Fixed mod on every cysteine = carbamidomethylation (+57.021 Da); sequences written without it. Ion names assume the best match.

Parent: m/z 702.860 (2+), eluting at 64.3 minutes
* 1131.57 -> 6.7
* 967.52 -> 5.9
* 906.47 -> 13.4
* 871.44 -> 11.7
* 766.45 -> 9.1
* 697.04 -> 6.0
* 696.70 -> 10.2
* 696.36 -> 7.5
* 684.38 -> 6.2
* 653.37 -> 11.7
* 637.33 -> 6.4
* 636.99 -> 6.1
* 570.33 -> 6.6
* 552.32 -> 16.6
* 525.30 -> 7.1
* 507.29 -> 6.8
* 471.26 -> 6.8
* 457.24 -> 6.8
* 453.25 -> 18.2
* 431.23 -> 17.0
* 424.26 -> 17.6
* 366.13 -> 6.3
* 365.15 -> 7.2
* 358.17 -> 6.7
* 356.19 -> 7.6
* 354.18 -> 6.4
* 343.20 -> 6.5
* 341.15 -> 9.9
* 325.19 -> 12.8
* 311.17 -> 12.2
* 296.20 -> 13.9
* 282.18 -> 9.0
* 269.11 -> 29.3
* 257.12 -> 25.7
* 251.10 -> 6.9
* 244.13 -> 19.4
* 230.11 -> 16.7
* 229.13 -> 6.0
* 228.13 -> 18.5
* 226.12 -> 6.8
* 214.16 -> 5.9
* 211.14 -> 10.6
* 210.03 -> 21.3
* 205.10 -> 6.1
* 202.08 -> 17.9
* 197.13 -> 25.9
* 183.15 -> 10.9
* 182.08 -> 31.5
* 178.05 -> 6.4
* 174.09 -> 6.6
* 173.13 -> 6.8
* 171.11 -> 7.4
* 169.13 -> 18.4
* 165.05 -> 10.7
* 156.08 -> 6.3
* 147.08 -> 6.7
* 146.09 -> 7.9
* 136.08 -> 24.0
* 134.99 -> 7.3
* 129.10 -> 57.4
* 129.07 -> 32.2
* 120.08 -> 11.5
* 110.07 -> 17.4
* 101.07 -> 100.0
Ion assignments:
182.08 y1 +Y
269.11 y2 +S
129.07 b2 +GA
257.12 b3 +Q
354.18 b4 +P
453.25 b5 +V
552.32 b6 +V
251.10 y2-18
365.15 y3-18
366.13 y3-17
1131.57 y10-17
101.07 a2
229.13 a3
296.20 int. PVV
325.19 int. QPV
343.20 int. TQL
356.19 int. QLN
358.17 int. QTQ
424.26 int. QPVV
457.24 int. VQTQ
525.30 int. PVVQT
653.37 int. PVVQTQ
136.08 imm Y
Plausible peptides:
#1 GAQPVVQTQLNSY (70%)
#2 PVVQTQLNSYGAQ (30%)
The fragments do not clearly separate these candidates.

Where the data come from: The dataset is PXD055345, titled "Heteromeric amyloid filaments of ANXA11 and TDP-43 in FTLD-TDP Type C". This sample is of Homo sapiens origin. The protease used was chymotrypsin. Mass spectrometer Q Exactive Plus, fragmentation HCD.